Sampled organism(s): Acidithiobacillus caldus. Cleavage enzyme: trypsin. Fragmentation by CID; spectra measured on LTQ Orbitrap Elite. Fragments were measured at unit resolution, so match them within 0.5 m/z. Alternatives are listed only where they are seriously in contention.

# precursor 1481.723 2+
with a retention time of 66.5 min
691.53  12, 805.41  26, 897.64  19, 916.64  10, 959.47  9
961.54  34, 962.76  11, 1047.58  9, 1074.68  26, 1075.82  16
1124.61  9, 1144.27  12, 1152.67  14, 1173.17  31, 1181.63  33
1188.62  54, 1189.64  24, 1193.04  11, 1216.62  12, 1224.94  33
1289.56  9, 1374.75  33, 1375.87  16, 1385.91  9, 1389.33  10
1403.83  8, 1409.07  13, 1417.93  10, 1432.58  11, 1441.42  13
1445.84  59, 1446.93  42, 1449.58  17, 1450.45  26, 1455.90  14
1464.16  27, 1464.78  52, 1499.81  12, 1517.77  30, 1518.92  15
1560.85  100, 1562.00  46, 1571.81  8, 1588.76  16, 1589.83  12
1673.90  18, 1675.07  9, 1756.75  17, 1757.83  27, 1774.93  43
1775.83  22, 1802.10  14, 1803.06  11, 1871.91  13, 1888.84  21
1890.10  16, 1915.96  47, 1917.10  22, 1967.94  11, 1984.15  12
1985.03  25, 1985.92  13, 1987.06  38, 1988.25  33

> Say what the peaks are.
{"y7": 691.53, "y8": 805.41, "y10": 961.54, "y11": 1074.68, "y12": 1188.62, "y13": 1374.75, "y14": 1445.84, "y15": 1560.85, "y16": 1673.90, "y17": 1802.10, "y18": 1915.96, "y19": 1987.06, "y22 2+": 1152.67, "y24 2+": 1224.94, "b11": 1047.58, "b13": 1289.56, "b15": 1517.77, "b16": 1588.76, "b17": 1774.93, "b18": 1888.84, "b10-NH3": 959.47, "b15-H2O": 1499.81, "b16-NH3": 1571.81, "b17-H2O": 1756.75, "b17-NH3": 1757.83, "b18-NH3": 1871.91, "b19-NH3": 1985.03, "y11 isotope": 1075.82, "y12 isotope": 1189.64, "y13 isotope": 1375.87, "y14 isotope": 1446.93, "b15 isotope": 1518.92, "y15 isotope": 1562.00, "b16 isotope": 1589.83, "y16 isotope": 1675.07, "b17 isotope": 1775.83, "y17 isotope": 1803.06, "y18 isotope": 1917.10, "b19-NH3 isotope": 1985.92, "y19 isotope": 1988.25}

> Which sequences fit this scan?
ADTNLSGPGYANQIDAWNLGVNGGLM[+15.9949]GIK 99%

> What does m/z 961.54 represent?
m/z 961.54 corresponds to y10, i.e. the last 10 residues (GVNGGLMGIK), charge 1+.

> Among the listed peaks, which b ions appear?
b11, b13, b15, b16, b17 and b18.

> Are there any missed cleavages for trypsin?
Missed cleavages: none.

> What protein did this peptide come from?
Porin (BAE27_08655, A0A1E7YM41), residues 250 to 278.